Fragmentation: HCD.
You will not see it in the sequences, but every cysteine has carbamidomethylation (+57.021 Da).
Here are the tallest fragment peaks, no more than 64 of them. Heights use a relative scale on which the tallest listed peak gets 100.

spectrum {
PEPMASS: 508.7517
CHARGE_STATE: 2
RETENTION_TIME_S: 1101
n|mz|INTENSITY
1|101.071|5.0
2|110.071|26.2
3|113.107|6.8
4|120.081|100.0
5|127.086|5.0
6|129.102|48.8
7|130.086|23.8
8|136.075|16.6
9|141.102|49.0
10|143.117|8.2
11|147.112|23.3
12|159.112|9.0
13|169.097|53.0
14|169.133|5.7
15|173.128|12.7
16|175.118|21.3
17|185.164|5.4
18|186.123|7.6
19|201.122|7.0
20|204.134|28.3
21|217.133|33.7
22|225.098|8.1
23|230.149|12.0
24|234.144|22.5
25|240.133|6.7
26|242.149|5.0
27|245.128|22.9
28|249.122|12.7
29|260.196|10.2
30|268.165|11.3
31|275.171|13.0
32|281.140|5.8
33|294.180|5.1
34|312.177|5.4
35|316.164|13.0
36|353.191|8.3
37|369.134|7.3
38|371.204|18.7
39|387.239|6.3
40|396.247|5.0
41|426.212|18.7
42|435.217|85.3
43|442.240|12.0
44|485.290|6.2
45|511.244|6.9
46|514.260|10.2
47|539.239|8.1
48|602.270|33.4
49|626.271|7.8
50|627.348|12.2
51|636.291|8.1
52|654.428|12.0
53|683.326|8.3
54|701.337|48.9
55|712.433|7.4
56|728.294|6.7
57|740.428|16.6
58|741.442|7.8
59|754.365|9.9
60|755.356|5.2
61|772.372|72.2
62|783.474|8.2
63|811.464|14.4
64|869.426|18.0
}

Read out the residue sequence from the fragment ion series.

In neutral form, the 2+ precursor at m/z 508.7517 has a mass of 1015.489 Da.

Stepping through the y ions from the C-terminus, beginning from water plus a proton (19.018):
y1 147.112: +128.094 = K
y2 234.144: +87.032 = S
y3 371.204: +137.060 = H
y4 442.240: +71.036 = A
y5 602.270: +160.030 = C(+57.02)
y6 701.337: +99.067 = V
y7 772.372: +71.035 = A
y8 869.426: +97.054 = P
Between the last y ion and the whole peptide (MH+): 147.07 = F

With a proton (1.007) as the starting point, the b ladder from the N-terminus reads:
b2 245.128: +244.121 = a gap that may be F + P, or L/I + M (this step gives no order)
b3 316.164: +71.036 = A

The sequence assigned to this spectrum is FPAVCAHSK, and its computed mass is 1015.491 Da.

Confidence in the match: 99%
Annotated peaks: 110.071 -> immonium H, 120.081 -> immonium F, 129.102 -> y1-H2O, 130.086 -> y1-NH3, 141.102 -> int(PA-CO), 147.112 -> y1, 169.097 -> int(PA), 217.133 -> a2, 225.098 -> int(HS), 234.144 -> y2, 245.128 -> b2, 268.165 -> int(PAV), 316.164 -> b3, 353.191 -> y3-H2O, 369.134 -> int(CAH), 371.204 -> y3, 426.212 -> y8-H2O++, 435.217 -> y8++, 442.240 -> y4, 602.270 -> y5, 636.291 -> int(PAVCAH), 683.326 -> y6-H2O, 701.337 -> y6, 754.365 -> y7-H2O, 755.356 -> y7-NH3, 772.372 -> y7, 869.426 -> y8